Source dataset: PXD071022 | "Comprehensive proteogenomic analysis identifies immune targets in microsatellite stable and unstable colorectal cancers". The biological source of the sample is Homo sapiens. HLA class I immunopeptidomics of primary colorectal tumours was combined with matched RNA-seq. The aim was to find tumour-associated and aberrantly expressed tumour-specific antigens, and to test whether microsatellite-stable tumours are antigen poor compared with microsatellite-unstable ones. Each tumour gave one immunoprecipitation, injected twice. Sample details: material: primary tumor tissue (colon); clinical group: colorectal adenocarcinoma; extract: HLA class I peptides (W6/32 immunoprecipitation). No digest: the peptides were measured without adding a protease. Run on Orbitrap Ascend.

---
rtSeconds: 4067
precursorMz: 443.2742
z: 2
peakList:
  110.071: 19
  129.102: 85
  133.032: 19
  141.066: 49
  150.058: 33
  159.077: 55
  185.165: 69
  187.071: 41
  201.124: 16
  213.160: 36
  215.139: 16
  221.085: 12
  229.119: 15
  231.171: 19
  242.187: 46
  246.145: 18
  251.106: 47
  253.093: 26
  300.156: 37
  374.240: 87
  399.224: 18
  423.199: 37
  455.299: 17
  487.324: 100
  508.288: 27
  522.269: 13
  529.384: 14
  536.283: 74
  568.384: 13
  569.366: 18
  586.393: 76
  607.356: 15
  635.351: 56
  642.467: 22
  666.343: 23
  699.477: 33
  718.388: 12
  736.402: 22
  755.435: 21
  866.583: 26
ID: GEIVIKNL (98%)
PTMs: none; Error: +0.8 ppm; Intensity explained: 37%; Backbone bonds with an ion: 5 of 7; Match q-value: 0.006; Protein: Oxysterol-binding protein-related protein 3 (OSBPL3, Q9H4L5)
Peak assignments: a2 (159.08); b2 (187.07); y2-NH3 (229.12); y2 (246.15); b3 (300.16); y3 (374.24); b4 (399.22); internal VIKN (455.30); y4 (487.32); y5-NH3 (569.37); y5 (586.39); y6 (699.48)